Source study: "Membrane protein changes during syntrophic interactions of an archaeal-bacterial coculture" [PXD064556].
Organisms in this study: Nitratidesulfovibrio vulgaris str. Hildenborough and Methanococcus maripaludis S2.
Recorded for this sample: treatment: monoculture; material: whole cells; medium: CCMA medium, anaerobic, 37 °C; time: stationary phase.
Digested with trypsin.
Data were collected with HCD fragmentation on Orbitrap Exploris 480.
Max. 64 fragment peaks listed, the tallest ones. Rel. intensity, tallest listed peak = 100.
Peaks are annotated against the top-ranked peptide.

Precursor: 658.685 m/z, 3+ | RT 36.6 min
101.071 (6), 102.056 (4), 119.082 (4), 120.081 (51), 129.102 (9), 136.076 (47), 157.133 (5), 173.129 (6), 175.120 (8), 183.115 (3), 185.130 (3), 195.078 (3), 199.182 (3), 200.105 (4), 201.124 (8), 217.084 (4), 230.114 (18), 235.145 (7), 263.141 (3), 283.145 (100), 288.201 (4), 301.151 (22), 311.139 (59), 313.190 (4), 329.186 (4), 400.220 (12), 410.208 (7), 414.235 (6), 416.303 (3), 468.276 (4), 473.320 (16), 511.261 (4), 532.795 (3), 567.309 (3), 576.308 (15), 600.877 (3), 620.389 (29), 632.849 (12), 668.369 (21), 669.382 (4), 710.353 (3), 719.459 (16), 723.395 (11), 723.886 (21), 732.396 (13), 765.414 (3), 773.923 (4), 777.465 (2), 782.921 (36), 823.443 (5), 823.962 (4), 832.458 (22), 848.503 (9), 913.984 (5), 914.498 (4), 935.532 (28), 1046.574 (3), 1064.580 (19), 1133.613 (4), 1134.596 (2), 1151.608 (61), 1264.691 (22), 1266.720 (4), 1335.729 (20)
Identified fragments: 101.071 imm. Q, 102.056 imm. E, 120.081 imm. F, 136.076 imm. Y, 157.133 internal-AL-CO, 173.129 internal-VT-CO, 175.120 y(1), 183.115 internal-VT-H2O, 185.130 internal-AL, 200.105 internal-QA, 201.124 internal-VT, 217.084 internal-SE, 230.114 internal-TQ, 235.145 internal-YV-CO, 263.141 internal-YV, 283.145 a(2), 288.201 y(2), 301.151 internal-TQA, 311.139 b(2), 313.190 internal-QAL, 400.220 internal-VTQA, 410.208 b(3), 414.235 internal-TQAL, 416.303 y(3), 468.276 y(8)^2, 473.320 y(4), 511.261 b(4), 532.795 y(9)^2, 576.308 y(10)^2, 620.389 y(5), 632.849 y(11)^2, 668.369 y(12)^2, 710.353 b(6), 719.459 y(6), 723.395 y(13)-H2O^2, 723.886 y(13)-NH3^2, 732.396 y(13)^2, 773.923 y(14)-H2O^2, 782.921 y(14)^2, 823.443 b(7), 832.458 y(15)^2, 848.503 y(7), 913.984 y(16)^2, 935.532 y(8), 1046.574 y(9)-H2O, 1064.580 y(9), 1151.608 y(10), 1264.691 y(11), 1335.729 y(12)
Top hit: FYVTQALSESEVFGKLR
Conf.: almost certain, 99%
Modifications: none | Molecular formula: C91H140N22O27 | Share of listed intensity explained: 93% | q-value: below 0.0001 | Protein: Uncharacterized protein (MMP0884, Q6LYV3) | Protein's organism: Methanococcus maripaludis